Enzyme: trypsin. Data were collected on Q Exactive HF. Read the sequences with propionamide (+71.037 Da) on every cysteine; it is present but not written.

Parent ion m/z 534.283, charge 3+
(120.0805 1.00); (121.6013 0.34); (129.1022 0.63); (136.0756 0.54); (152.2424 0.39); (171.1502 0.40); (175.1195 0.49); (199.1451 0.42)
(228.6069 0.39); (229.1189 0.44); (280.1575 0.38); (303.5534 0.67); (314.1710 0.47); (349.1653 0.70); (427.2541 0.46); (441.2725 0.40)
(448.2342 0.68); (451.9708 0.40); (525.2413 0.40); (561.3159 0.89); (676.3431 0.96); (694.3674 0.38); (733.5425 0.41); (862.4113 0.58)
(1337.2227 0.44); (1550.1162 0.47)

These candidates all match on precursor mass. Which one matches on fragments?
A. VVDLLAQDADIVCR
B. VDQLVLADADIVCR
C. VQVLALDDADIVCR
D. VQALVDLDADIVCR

Option A: VVDLLAQDADIVCR.

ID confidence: 99%
Peak assignments:
- 175.1195: y1 +R
- 349.1653: y2 +C
- 448.2342: y3 +V
- 561.3159: y4 +I
- 676.3431: y5 +D
- 862.4113: y7 +DA
- 199.1451: b2 +VV
- 314.1710: b3 +D
- 427.2541: b4 +L
- 171.1502: a2
- 229.1189: int(DL)
- 441.2725: int(VDLL)